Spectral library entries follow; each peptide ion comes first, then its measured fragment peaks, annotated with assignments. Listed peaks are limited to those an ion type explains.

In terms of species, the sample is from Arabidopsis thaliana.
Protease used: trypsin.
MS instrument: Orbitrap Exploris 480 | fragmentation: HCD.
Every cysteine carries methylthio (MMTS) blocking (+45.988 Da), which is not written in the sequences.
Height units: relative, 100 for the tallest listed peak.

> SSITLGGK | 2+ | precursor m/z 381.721
[129.103,22] y1-H2O
[130.086,8] y1-NH3
[147.077,68] a2
[147.113,26] y1
[173.129,23] internal SI-CO
[175.072,50] b2
[186.125,9] y2-H2O
[187.145,41] internal IT-CO
[201.124,11] internal SI
[204.135,28] y2
[215.140,13] internal IT
[261.156,56] y3
[270.145,9] b3-H2O
[372.718,10] precursor-H2O^2
[374.241,38] y4
[475.288,100] y5
[588.372,53] y6
[675.404,25] y7
Confidence: 99%

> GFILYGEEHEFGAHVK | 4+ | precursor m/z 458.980
[120.081,93] immonium F
[129.103,16] y1-H2O
[130.087,10] y1-NH3
[136.076,83] immonium Y
[147.113,18] y1
[177.103,100] a2
[199.181,27] internal IL-CO
[205.098,22] b2
[227.176,8] internal IL
[237.136,5] internal HV
[246.182,16] y2
[318.183,9] b3
[383.241,7] y3
[462.738,19] y8^2
[511.302,6] y5
[518.255,7] y9-H2O^2
[620.293,46] y11^2
[658.370,16] y6
[692.821,5] y12-H2O^2
[701.825,41] y12^2
[758.371,7] y13^2
[769.402,6] y7-H2O
[787.414,15] y7
[924.473,11] y8
Confidence: 99%